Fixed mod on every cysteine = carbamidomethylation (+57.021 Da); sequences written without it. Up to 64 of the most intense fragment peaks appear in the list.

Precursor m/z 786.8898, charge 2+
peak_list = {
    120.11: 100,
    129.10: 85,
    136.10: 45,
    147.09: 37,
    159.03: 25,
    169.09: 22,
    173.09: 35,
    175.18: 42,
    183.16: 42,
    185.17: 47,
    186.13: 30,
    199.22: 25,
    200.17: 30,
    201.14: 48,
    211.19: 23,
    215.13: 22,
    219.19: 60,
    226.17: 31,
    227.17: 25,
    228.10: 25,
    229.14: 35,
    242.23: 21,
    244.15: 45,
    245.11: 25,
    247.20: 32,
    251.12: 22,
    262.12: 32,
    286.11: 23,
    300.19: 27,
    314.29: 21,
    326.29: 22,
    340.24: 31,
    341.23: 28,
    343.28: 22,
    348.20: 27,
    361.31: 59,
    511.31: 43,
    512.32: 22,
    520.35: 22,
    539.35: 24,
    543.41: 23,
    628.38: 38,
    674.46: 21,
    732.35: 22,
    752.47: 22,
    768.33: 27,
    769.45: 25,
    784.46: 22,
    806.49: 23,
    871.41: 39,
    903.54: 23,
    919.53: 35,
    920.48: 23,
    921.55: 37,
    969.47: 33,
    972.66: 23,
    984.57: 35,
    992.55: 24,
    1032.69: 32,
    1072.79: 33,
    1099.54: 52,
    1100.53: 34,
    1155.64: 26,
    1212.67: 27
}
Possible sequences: {"VFNLDLSCIYSNK": 0.99}
Mods: only the fixed ones | Calculated monoisotopic mass: 1571.7654 Da | Mass error: -0.2 ppm | Matched intensity: 37% | Measured neutral mass: 1571.765 Da
Identified fragments:
147.09: y1
348.20: y3
511.31: y4
784.46: y6
871.41: y7
984.57: y8
1099.54: y9
1212.67: y10
247.20: b2
361.31: b3
129.10: y1-H2O
229.14: b2-H2O
343.28: b3-H2O
219.19: a2
674.46: a6
120.11: immonium F
136.10: immonium Y
1100.53: y9 13C

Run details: Sample from Exaiptasia diaphana. The sample: material: host tissue fraction (symbionts removed). The digest was prepared with trypsin. Acquired on Orbitrap Fusion Lumos with HCD. Fragments were measured at unit resolution, so match them within 0.5 m/z.